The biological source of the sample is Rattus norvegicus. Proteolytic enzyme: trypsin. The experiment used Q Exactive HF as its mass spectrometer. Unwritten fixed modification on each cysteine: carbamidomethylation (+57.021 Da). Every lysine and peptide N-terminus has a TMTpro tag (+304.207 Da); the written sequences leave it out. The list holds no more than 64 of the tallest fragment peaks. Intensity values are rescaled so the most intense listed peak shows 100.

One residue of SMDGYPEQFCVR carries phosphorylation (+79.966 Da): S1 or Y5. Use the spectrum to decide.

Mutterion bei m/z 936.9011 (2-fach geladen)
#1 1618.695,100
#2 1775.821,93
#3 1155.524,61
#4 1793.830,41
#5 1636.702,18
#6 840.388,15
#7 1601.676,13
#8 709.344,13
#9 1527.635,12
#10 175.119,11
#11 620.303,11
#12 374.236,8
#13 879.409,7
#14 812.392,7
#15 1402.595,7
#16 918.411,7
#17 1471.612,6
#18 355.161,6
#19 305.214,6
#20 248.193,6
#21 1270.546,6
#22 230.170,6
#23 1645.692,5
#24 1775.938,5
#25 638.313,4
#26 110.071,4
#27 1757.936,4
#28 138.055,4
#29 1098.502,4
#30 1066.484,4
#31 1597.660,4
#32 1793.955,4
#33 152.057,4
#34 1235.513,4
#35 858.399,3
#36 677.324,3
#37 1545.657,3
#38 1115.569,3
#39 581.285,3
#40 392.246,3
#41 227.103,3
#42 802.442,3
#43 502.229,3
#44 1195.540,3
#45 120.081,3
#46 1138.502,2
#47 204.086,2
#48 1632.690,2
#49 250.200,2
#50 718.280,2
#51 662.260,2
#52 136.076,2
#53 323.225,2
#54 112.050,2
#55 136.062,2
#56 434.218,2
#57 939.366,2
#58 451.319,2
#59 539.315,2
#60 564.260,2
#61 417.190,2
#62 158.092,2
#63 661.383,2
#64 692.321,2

Checked against y8 at 1098.502, y9 at 1155.524 and y10 at 1270.546: S1 fits, no fit for Y5. The location is S1: S(+79.97)MDGYPEQFCVR.

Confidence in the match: 99%
Fragment matches:
- immonium F, 120.081
- immonium Y, 136.076
- y1-NH3, 158.092
- y1, 175.119
- intact tag, 305.214
- int. PEQ, 355.161
- y3-NH3, 417.190
- y3, 434.218
- int. PEQF, 502.229
- y4-NH3, 564.260
- y4, 581.285
- b3-H3PO4, 620.303
- int. PEQFC, 662.260
- b4-H3PO4, 677.324
- y5-NH3, 692.321
- y5, 709.344
- b3, 718.280
- b5-H3PO4, 840.388
- y7-NH3, 918.411
- b7-H3PO4, 1066.484
- y8, 1098.502
- y9-NH3, 1138.502
- y9, 1155.524
- y10, 1270.546